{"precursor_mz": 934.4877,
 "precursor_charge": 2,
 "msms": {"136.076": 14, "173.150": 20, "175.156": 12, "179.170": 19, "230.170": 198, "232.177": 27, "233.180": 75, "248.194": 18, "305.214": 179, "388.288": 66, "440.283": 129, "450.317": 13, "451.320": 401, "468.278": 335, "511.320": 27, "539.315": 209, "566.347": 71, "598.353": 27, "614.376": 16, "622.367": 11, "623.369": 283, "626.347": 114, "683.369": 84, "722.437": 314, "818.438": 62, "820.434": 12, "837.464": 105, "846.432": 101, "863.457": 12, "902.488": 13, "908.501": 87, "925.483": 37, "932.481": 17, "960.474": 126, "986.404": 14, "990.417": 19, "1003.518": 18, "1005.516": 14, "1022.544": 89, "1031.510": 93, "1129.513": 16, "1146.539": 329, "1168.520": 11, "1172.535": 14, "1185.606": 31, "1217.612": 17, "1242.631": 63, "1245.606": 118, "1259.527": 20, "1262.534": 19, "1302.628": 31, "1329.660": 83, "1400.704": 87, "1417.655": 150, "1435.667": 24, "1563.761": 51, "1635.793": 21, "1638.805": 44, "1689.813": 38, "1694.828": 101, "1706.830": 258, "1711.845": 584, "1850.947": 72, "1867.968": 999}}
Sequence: (tmtpro)-YASGYNADVGDK(tmtpro) 99%
Share of listed intensity explained: 73%
Bond coverage: 11 of 11
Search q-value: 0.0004
Protein match: NADH dehydrogenase [ubiquinone] 1 alpha subcomplex subunit 10, mitochondrial (NDUFA10, A0A9F2R2L3)
Position in protein: 353-364
Observed mass: 1866.961 Da
Peak assignments: y1 (451.320); y2 (566.347); y3 (623.369); y4 (722.437); y5 (837.464); y6 (908.501); y7 (1022.544); y8 (1185.606); y9 (1242.631); y10 (1329.660); y11 (1400.704); b1 (468.278); b2 (539.315); b3 (626.347); b4 (683.369); b5 (846.432); b6 (960.474); b7 (1031.510); b8 (1146.539); b9 (1245.606); b10 (1302.628); b11 (1417.655); y5-NH3 (820.434); y7-NH3 (1005.516); b8-NH3 (1129.513); a1 (440.283); a2 (511.320); a3 (598.353); a5 (818.438); a6 (932.481); a7 (1003.518); a9 (1217.612); precursor-H2O++ (925.483); precursor (1867.968); imm(Y) (136.076); tag ion (305.214)

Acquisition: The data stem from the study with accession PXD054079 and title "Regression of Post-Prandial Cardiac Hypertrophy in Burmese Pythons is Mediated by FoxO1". Sample origin: Python bivittatus. Proteins were digested with trypsin. The instrument was Q Exactive HF-X. Peaks come from MaxQuant's processed lists, in which most multiply charged fragments are given as 1+.